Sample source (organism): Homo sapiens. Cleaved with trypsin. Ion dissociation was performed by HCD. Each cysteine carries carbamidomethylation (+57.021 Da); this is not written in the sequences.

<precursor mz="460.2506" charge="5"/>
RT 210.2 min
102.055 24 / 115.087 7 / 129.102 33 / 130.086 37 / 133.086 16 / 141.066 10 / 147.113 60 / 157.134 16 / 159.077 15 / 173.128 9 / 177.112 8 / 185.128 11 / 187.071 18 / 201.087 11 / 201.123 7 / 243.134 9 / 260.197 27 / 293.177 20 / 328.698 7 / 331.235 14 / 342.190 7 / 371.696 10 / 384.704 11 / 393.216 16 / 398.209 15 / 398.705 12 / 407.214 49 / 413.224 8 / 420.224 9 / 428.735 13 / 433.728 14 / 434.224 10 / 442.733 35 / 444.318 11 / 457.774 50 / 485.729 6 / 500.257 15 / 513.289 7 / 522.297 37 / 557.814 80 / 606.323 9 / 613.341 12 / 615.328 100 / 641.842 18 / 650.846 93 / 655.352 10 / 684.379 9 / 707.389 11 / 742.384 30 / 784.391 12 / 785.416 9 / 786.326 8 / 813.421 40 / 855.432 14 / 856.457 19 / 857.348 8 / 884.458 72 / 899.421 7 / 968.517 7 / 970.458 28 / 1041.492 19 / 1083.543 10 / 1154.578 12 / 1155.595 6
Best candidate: GQRASLEAAIADAEQRGELAIK
Confidence in the match: 99%
Chemical formula: C96H165N31O34
Calculated mass: 2296.2135 Da
Mass error: +1.3 ppm
Explained intensity: 80%
Bonds covered: 16 of 21
From protein: Keratin, type II cytoskeletal 8 (KRT8, P05787)
Protein positions: 326-347
Taxon: Homo sapiens
Stretches of unproven order: G1-R3, Q15-E18
Ion assignments:
102.055 → immonium E
129.102 → y1-18
130.086 → y1-17
141.066 → int. AS-18
147.113 → y1
157.134 → int. AI-28
159.077 → int. AS
173.128 → int. SL-28
185.128 → int. AI
187.071 → int. AD
201.087 → int. EA
201.123 → int. SL
243.134 → int. LE
260.197 → y2
331.235 → y3
342.190 → b3
371.696 → b7(2+)
398.209 → b8-18(2+)
398.705 → b8-17(2+)
407.214 → b8(2+)
413.224 → b4
433.728 → b9-18(2+)
434.224 → b9-17(2+)
442.733 → b9(2+)
444.318 → y4
457.774 → y8(2+)
500.257 → b5
513.289 → y9-18(2+)
522.297 → y9(2+)
557.814 → y10(2+)
606.323 → y11-18(2+)
613.341 → b6
615.328 → y11(2+)
641.842 → y12-18(2+)
650.846 → y12(2+)
707.389 → y13(2+)
742.384 → b7
813.421 → b8
856.457 → a9
884.458 → b9